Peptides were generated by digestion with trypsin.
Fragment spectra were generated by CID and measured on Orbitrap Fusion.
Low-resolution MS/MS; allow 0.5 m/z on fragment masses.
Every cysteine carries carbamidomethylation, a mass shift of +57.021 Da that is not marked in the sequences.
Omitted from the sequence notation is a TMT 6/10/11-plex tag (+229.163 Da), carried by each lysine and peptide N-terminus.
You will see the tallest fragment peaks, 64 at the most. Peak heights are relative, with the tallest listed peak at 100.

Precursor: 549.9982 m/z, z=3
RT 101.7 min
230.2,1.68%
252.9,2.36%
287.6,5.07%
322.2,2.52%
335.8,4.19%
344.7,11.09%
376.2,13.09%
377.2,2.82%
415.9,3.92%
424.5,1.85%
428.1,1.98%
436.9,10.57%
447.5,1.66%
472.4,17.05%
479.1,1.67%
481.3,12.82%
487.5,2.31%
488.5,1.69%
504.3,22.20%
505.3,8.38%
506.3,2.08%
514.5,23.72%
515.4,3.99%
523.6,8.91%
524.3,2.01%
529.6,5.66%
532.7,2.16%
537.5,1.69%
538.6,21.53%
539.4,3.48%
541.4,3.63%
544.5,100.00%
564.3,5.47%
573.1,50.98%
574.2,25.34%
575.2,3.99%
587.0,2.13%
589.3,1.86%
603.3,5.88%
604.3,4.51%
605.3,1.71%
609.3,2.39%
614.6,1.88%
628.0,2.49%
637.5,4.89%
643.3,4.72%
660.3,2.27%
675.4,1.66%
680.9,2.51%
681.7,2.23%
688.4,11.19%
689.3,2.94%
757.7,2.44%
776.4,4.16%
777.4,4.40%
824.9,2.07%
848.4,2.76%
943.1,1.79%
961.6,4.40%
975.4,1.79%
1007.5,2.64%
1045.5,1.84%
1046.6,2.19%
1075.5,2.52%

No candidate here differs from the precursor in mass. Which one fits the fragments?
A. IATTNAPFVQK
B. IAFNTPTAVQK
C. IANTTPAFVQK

(B)

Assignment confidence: highly likely
Assignments:
- 376.2: y(1)
- 504.3: y(2)
- 603.3: y(3)
- 436.9: y(6)++
- 544.5: y(8)++
- 776.4: b(5)
- 523.6: b(8)++
- 573.1: b(9)++
- 514.5: b(8)-H2O++
- 377.2: y(1) iso1
- 505.3: y(2) iso1